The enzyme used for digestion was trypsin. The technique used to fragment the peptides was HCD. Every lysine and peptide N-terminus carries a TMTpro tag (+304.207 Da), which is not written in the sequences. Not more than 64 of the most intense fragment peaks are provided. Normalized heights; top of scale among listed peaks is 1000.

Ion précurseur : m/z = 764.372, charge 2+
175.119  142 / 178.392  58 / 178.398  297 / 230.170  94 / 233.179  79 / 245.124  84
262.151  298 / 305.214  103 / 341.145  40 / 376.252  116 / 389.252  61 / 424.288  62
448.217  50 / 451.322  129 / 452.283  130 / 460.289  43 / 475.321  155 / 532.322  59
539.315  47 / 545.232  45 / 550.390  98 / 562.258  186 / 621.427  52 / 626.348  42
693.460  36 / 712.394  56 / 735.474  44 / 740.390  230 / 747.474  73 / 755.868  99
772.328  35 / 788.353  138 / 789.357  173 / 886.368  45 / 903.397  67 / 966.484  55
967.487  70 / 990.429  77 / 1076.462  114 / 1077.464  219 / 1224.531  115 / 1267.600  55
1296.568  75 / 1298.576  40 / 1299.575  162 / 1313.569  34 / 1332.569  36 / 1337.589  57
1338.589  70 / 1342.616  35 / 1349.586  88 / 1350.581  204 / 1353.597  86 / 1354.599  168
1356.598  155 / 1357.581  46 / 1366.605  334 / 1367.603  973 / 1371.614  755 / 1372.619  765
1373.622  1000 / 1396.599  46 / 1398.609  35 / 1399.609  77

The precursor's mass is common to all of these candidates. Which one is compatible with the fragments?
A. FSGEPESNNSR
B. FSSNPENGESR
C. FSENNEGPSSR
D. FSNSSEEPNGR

Best fit: B
Matches among the b and y ions: 5 for A, 11 for B, 5 for C and 6 for D.

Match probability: 99%
Peak identities:
| m/z | ion |
|---|---|
| 175.12 | y1 |
| 245.12 | y2-NH3 |
| 262.15 | y2 |
| 305.21 | whole tag |
| 424.29 | a1 |
| 448.22 | y4 |
| 452.28 | b1 |
| 539.32 | b2 |
| 545.23 | y5-NH3 |
| 562.26 | y5 |
| 626.35 | b3 |
| 712.39 | a4 |
| 740.39 | b4 |
| 788.35 | y7 |
| 966.48 | b6 |
| 1076.46 | y10 |